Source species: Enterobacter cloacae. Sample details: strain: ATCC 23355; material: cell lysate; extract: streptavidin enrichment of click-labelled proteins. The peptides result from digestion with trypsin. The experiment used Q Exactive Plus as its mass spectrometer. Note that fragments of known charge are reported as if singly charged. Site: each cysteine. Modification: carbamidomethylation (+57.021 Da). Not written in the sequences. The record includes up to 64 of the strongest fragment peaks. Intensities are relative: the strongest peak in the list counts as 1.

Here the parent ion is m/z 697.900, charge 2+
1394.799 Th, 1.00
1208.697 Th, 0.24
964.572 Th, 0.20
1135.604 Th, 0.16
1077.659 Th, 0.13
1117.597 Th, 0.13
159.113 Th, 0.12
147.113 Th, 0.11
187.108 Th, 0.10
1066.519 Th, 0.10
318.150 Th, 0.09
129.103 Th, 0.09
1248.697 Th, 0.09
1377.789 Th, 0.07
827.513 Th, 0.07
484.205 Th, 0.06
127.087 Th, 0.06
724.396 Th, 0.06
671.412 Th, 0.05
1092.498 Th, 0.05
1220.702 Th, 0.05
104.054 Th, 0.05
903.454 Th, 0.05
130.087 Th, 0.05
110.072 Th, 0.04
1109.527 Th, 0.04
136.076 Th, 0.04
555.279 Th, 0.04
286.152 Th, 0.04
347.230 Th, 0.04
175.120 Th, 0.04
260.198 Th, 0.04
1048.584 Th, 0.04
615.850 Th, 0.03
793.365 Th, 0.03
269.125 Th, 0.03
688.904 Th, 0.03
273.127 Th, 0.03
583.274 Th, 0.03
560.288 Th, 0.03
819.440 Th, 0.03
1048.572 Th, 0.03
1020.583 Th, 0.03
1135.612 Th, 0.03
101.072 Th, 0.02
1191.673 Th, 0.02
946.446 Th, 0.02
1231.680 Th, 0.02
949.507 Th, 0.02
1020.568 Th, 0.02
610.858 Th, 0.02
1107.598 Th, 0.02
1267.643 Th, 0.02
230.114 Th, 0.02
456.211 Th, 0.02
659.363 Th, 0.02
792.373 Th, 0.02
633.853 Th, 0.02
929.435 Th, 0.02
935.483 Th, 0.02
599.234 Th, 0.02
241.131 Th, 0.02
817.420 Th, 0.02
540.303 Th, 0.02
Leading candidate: SVMLHRPNLSLK
Match confidence: confident
Elemental formula: C61H107N19O16S | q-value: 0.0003 | Measured neutral mass: 1393.785 Da
What each peak is: 104.054 = imm(M); 110.072 = imm(H); 129.103 = y1-H2O; 130.087 = y1-NH3; 147.113 = y1; 159.113 = a2; 187.108 = b2; 260.198 = y2; 318.150 = b3; 347.230 = y3; 615.850 = b11-H2O++; 671.412 = y6; 688.904 = precursor-H2O++; 724.396 = b6; 827.513 = y7; 935.483 = b8; 964.572 = y8; 1020.583 = a9; 1048.572 = b9; 1077.659 = y9; 1117.597 = b10-H2O; 1135.604 = b10; 1191.673 = y10-NH3; 1208.697 = y10; 1220.702 = a11; 1248.697 = b11; 1394.799 = precursor